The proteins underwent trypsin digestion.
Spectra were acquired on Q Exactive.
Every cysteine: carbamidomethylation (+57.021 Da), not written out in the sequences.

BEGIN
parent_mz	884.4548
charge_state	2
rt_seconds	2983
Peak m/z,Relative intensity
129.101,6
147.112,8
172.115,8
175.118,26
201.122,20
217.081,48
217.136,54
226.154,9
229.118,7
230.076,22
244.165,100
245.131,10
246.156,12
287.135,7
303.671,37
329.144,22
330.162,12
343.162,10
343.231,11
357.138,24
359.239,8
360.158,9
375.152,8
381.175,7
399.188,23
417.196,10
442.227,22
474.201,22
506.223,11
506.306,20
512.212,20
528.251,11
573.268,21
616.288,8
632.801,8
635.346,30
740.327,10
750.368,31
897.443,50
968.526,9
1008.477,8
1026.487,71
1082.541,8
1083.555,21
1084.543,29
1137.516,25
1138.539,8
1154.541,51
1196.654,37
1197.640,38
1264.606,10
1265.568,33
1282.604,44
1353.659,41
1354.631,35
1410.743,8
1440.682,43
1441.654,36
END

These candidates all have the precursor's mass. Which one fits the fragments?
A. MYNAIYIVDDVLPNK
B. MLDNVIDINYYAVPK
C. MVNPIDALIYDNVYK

Result: B, MLDNVIDINYYAVPK.

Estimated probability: 0.99
Assignments:
- 147.112: y1+
- 244.165: y2+
- 343.231: y3+
- 1082.541: y9+
- 245.131: b2+
- 360.158: b3+
- 474.201: b4+
- 573.268: b5+
- 1354.631: b11+
- 129.101: y1-H2O+
- 226.154: y2-H2O+
- 897.443: b8-NH3+
- 217.136: a2+
- 329.144: internal DNV
- 343.162: internal LDN
- 442.227: internal LDNV
- 506.223: internal DINY
- 512.212: internal NYYA
Probably mixed in: TDISAQQEFDEFLAR/2 at m/z 885.42, with y1+ 175.118, b2+ 217.081, y2+ 246.156, y3+ 359.239, b4+ 417.196, y4+ 506.306, b6+ 616.288, y5+ 635.346, y8+ 1026.487, y9+ 1154.541, y10+ 1282.604